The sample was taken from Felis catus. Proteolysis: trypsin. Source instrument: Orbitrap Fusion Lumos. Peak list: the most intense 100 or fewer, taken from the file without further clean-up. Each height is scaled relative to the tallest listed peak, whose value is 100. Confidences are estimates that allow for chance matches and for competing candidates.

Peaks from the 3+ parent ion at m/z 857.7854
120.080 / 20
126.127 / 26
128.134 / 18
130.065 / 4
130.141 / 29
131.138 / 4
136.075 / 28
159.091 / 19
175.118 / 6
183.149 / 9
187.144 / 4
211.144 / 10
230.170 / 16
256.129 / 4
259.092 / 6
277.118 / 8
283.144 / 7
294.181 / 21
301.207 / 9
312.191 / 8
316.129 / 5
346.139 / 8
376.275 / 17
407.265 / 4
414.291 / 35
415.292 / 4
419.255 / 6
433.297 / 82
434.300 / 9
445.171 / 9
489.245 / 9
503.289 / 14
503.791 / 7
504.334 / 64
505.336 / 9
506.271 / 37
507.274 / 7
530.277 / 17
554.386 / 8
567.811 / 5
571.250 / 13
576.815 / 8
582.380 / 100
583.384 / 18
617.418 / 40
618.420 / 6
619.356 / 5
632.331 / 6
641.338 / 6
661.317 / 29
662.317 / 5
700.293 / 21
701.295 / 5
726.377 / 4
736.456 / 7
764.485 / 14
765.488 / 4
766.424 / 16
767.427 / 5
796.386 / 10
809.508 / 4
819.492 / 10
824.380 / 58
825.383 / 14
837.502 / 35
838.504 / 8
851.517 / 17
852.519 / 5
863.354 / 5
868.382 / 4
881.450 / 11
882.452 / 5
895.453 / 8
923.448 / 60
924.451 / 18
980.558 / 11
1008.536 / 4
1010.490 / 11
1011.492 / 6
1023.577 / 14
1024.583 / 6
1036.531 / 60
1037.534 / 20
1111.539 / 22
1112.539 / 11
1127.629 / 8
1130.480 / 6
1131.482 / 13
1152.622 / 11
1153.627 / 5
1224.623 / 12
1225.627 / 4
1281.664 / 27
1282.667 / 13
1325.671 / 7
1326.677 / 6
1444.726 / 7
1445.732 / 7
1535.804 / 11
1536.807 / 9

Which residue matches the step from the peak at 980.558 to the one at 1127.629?
Observed difference: 147.071. Matching residue: phenylalanine (F). Residue mass: 147.068.

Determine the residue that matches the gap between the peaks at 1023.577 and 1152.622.
The gap comes to 129.045. The residue that fits is glutamate (E), residue mass 129.043.

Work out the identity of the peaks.
376.275 → y1 +K[TMT6plex]
433.297 → y2 +G
504.334 → y3 +A
617.418 → y4 +L
764.485 → y5 +F
851.517 → y6 +S
980.558 → y7 +E
1127.629 → y8 +F
301.207 → b1 +[TMT6plex]-A
414.291 → b2 +L
582.380 → b4 +PA
736.456 → b6 +PG
837.502 → b7 +T
1023.577 → b8 +W
1152.622 → b9 +E
1281.664 → b10 +E
1444.726 → b11 +Y
819.492 → b7-H2O
554.386 → a4
809.508 → a7
183.149 → internal-LP-CO
211.144 → internal-LP
256.129 → internal-PGT
259.092 → internal-EE
277.118 → internal-FE
316.129 → internal-WE
445.171 → internal-WEE
571.250 → internal-PGTWE
700.293 → internal-PGTWEE
120.080 → imm. F
136.075 → imm. Y
159.091 → imm. W
230.170 → cleaved tag
126.127 → tag reporter
128.134 → tag reporter
130.141 → tag reporter
131.138 → tag reporter
415.292 → b2 M+1
434.300 → y2 M+1
505.336 → y3 M+1
583.384 → b4 M+1
618.420 → y4 M+1
701.295 → internal-PGTWEE M+1
765.488 → y5 M+1
838.504 → b7 M+1
852.519 → y6 M+1
1024.583 → b8 M+1
1153.627 → b9 M+1
1282.667 → b10 M+1
1445.732 → b11 M+1

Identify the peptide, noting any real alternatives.
[TMT6plex]-ALPAPGTWEEYFESFLAGK[TMT6plex]
Confidence: 99%
Runners-up: n/a

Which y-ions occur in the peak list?
y1, y2, y3, y4, y5, y6, y7 and y8.

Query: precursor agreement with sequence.
We calculate m/z 857.7894, so the error is -4.6 ppm.